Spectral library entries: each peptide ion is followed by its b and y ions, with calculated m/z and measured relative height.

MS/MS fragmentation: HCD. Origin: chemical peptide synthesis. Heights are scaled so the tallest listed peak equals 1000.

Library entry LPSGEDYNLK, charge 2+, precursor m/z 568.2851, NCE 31
147.113 <60>(y1) 211.144 <90>(b2) 260.197 <40>(y2) 374.240 <50>(y3) 511.743 <1000>(y9(2+)) 537.303 <100>(y4) 599.267 <20>(b6) 652.330 <70>(y5) 762.330 <20>(b7) 781.373 <40>(y6)
838.394 <250>(y7) 876.373 <40>(b8) 925.426 <680>(y8) 1022.479 <180>(y9)

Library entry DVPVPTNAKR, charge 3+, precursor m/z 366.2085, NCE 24
175.119 <30>(y1) 215.103 <100>(b2) 295.174 <140>(y5(2+)) 343.701 <1000>(y6(2+)) 374.251 <10>(y3) 393.235 <80>(y7(2+)) 441.761 <110>(y8(2+)) 488.294 <50>(y4) 589.342 <70>(y5) 686.394 <720>(y6)
785.463 <10>(y7)

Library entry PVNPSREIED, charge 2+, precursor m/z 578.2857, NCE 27
134.045 <80>(y1) 197.128 <500>(b2) 263.087 <50>(y2) 311.171 <570>(b3) 390.704 <40>(b7(2+)) 423.204 <50>(y7(2+)) 447.246 <90>(b8(2+)) 480.225 <90>(y8(2+)) 511.767 <330>(b9(2+)) 780.400 <30>(b7)
845.400 <780>(y7) 893.484 <130>(b8) 959.443 <1000>(y8) 1022.527 <40>(b9) 1058.511 <170>(y9)

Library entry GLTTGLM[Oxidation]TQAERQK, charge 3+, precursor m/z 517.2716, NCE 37
147.113 <250>(y1) 171.113 <750>(b2) 272.160 <220>(b3) 373.208 <90>(b4) 430.733 <120>(y7(2+)) 431.272 <240>(y3) 504.251 <240>(y8(2+)) 560.315 <340>(y4) 560.793 <60>(y9(2+)) 589.303 <480>(y10(2+))
631.352 <930>(y5) 639.827 <390>(y11(2+)) 690.349 <250>(b7) 759.411 <480>(y6) 860.458 <1000>(y7) 1007.494 <90>(y8)

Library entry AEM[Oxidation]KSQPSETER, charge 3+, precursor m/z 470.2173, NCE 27
175.119 <110>(y1) 201.087 <400>(b2) 304.162 <50>(y2) 346.158 <60>(b6(2+)) 348.122 <90>(b3) 359.672 <850>(y6(2+)) 405.209 <310>(y3) 438.200 <50>(b8(2+)) 476.217 <50>(b4) 531.265 <150>(y9(2+))
534.252 <470>(y4) 563.249 <50>(b5) 604.782 <800>(y10(2+)) 621.284 <490>(y5) 669.304 <150>(y11(2+)) 691.308 <240>(b6) 718.337 <1000>(y6) 846.395 <50>(y7) 933.427 <160>(y8)

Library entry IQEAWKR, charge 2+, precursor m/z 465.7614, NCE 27
175.119 <90>(y1) 242.150 <310>(b2) 303.214 <40>(y2) 345.190 <30>(y5(2+)) 371.193 <70>(b3) 409.219 <320>(y6(2+)) 442.230 <20>(b4) 489.293 <90>(y3) 560.330 <240>(y4) 689.373 <1000>(y5)
817.432 <260>(y6)

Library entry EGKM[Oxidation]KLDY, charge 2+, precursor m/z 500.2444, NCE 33
182.081 <1000>(y1) 297.108 <830>(y2) 315.166 <40>(b3) 352.194 <80>(b6(2+)) 407.212 <150>(y6(2+)) 409.707 <690>(b7(2+)) 435.723 <340>(y7(2+)) 462.202 <60>(b4) 538.287 <190>(y4) 590.297 <60>(b5)
703.381 <110>(b6) 813.417 <30>(y6) 818.408 <160>(b7) 870.439 <50>(y7)

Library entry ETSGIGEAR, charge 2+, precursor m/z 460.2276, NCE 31
175.119 <60>(y1) 231.098 <40>(b2) 246.156 <260>(y2) 273.156 <20>(y5(2+)) 375.151 <20>(b4) 375.199 <40>(y3) 432.220 <1000>(y4) 545.304 <170>(y5) 602.326 <270>(y6) 689.358 <510>(y7)
790.405 <40>(y8)

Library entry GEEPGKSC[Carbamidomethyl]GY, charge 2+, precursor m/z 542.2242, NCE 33
182.081 <120>(y1) 187.071 <590>(b2) 239.103 <70>(y2) 316.114 <70>(b3) 384.671 <300>(y7(2+)) 399.133 <30>(y3) 486.165 <40>(y4) 614.260 <70>(y5) 671.282 <160>(y6) 768.334 <1000>(y7)
845.346 <10>(b8) 897.377 <50>(y8)

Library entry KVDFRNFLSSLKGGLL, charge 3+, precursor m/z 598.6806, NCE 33
132.102 <179>(y1) 228.171 <75>(b2) 244.166 <30>(y5(2+)) 245.186 <90>(y2) 323.687 <15>(b5(2+)) 343.198 <119>(b3) 359.229 <15>(y4) 454.243 <119>(b7(2+)) 487.324 <209>(y5) 490.266 <15>(b4)
510.785 <224>(b8(2+)) 554.301 <90>(b9(2+)) 597.817 <119>(b10(2+)) 600.408 <90>(y6) 654.359 <149>(b11(2+)) 687.440 <119>(y7) 718.406 <134>(b12(2+)) 726.422 <508>(y13(2+)) 746.917 <75>(b13(2+)) 774.472 <373>(y8)
775.428 <224>(b14(2+)) 783.936 <1000>(y14(2+)) 831.970 <119>(b15(2+)) 833.470 <851>(y15(2+)) 887.556 <45>(y9) 907.478 <30>(b7) 1020.562 <30>(b8) 1307.711 <45>(b11)

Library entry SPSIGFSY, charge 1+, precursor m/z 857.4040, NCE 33
182.081 <259>(y1) 185.092 <759>(b2) 269.113 <574>(y2) 272.124 <1000>(b3) 385.208 <185>(b4) 442.230 <296>(b5) 589.298 <222>(b6)

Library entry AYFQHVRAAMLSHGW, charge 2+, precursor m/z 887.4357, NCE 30
205.097 <100>(y1) 235.108 <300>(b2) 262.119 <100>(y2) 399.178 <980>(y3) 486.210 <770>(y4) 510.235 <90>(b4) 522.772 <330>(b9(2+)) 588.293 <480>(b10(2+)) 599.294 <230>(y5) 632.822 <200>(y11(2+))
644.835 <230>(b11(2+)) 647.294 <260>(b5) 688.351 <590>(b12(2+)) 696.851 <110>(y12(2+)) 730.334 <220>(y6) 746.362 <220>(b6) 756.880 <400>(b13(2+)) 770.385 <460>(y13(2+)) 785.391 <940>(b14(2+)) 872.408 <140>(y8)
902.463 <150>(b7) 1028.509 <390>(y9) 1044.537 <240>(b9) 1127.578 <270>(y10) 1175.578 <340>(b10) 1264.637 <280>(y11) 1288.662 <730>(b11) 1375.694 <1000>(b12) 1392.695 <110>(y12)

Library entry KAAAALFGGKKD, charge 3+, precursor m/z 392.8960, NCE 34
134.045 <458>(y1) 200.139 <51>(b2) 224.132 <34>(y4(2+)) 252.642 <153>(y5(2+)) 262.140 <407>(y2) 271.176 <85>(b3) 326.177 <373>(y6(2+)) 342.214 <220>(b4) 382.719 <51>(y7(2+)) 413.251 <932>(b5)
418.237 <68>(y8(2+)) 447.256 <153>(y4) 453.756 <51>(y9(2+)) 489.274 <34>(y10(2+)) 504.278 <1000>(y5) 524.793 <51>(y11(2+)) 526.335 <594>(b6) 651.346 <560>(y6) 764.430 <68>(y7) 835.467 <51>(y8)
906.504 <17>(y9)

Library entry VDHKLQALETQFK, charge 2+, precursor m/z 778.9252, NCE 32
147.113 <350>(y1) 294.181 <500>(y2) 352.162 <820>(b3) 422.240 <170>(y3) 480.257 <430>(b4) 523.287 <480>(y4) 593.341 <330>(b5) 652.330 <170>(y5) 671.878 <820>(y11(2+)) 721.399 <160>(b6)
765.414 <220>(y6) 792.436 <100>(b7) 836.451 <420>(y7) 905.520 <120>(b8) 964.510 <520>(y8) 1034.563 <100>(b9) 1077.594 <1000>(y9) 1135.611 <80>(b10) 1205.689 <420>(y10) 1263.669 <90>(b11)
1342.748 <80>(y11)